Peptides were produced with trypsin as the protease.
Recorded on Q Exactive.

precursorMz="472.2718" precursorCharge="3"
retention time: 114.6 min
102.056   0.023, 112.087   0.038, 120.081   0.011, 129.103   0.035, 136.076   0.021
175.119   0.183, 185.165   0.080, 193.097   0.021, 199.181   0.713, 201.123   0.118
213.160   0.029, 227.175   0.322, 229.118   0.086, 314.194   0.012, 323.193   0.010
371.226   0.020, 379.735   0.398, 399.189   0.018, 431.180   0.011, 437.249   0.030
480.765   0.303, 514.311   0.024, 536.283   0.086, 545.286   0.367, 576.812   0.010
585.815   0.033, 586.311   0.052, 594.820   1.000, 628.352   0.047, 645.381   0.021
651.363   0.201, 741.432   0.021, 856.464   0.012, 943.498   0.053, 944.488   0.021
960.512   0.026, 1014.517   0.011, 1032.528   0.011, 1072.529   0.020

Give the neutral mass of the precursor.
The expression (m/z − 1.00728) × 3 evaluates to 1413.794 Da.

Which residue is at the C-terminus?
Arginine (R)

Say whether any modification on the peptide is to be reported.
No modifications to list.

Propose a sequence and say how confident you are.
1. LLVESDINSIRR - 99%

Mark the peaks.
y1 +R: 175.119
y5: 645.381
y5^2: 323.193
y6^2 +I: 379.735
y7^2 +D: 437.249
y8^2 +S: 480.765
y9^2 +E: 545.286
y10^2 +V: 594.820
y11^2 +L: 651.363
b2 +LL: 227.175
y2-NH3: 314.194
y4-NH3: 514.311
y5-NH3: 628.352
y6-NH3: 741.432
y6-NH3^2: 371.226
y7-NH3: 856.464
y8-NH3: 943.498
y9-NH3: 1072.529
y9-H2O^2: 536.283
y10-H2O^2: 585.815
y10-NH3^2: 586.311
a2: 199.181
int LV-CO: 185.165
int SI: 201.123
int LV: 213.160
int VE: 229.118
int VESD: 431.180
immonium E: 102.056
immonium R-NH3: 112.087

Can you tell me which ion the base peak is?
m/z 594.820 is labelled y10^2, which refers to the last 10 residues (VESDINSIRR), charge 2+.

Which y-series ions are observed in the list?
y1, y5, y6, y7, y8, y9, y10 and y11.

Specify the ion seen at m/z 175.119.
The signal at m/z 175.119 corresponds to y1, namely the last residue (R), charge 1+.